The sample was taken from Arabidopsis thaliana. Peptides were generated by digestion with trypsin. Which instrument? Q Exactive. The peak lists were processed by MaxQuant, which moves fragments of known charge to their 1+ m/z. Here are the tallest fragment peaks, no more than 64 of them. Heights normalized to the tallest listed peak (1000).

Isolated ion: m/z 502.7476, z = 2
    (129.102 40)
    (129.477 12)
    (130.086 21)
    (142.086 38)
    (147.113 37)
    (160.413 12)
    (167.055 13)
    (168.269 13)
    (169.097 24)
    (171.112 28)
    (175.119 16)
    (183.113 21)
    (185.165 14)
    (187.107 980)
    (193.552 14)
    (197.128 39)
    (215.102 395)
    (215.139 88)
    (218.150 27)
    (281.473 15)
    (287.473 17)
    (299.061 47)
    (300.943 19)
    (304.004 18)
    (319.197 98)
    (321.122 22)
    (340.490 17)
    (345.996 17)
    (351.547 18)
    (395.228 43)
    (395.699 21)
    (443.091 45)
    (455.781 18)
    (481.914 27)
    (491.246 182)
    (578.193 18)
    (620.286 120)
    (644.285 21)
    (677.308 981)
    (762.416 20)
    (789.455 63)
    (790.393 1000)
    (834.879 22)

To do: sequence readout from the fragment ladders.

The precursor appears at m/z 502.7476 with charge 2+; its neutral mass is 1003.481 Da.

y series, read from the C-terminus, starting from water plus a proton (19.018):
y1 147.113: +128.095 = K
y2 218.150: +71.037 = A
y3 319.197: +101.047 = T
y5 491.246: +172.049 = a mass that would fit D + G
y6 620.286: +129.040 = E
y7 677.308: +57.022 = G
y8 790.393: +113.085 = L/I
Taking the last y ion from MH+ leaves 214.09 = a mass that would fit D + V

These steps get as far as [214.09]LGE[172.049]TAK, leaving the gaps open. Any L could be I.

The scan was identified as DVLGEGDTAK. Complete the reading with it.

DV accounts for the 214.09 gap (calc. 214.095).
GD accounts for the 172.049 gap (calc. 172.048).
Whole peptide: calculated 1003.482 Da, measured 1003.481.

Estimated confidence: 0.99
Assignments: 790.393 y8, 677.308 y7, 187.107 a2, 215.102 b2, 491.246 y5, 620.286 y6, 319.197 y3, 129.102 y1-H2O, 147.113 y1, 171.112 int. LG, 218.150 y2, 395.699 y8++, 130.086 y1-NH3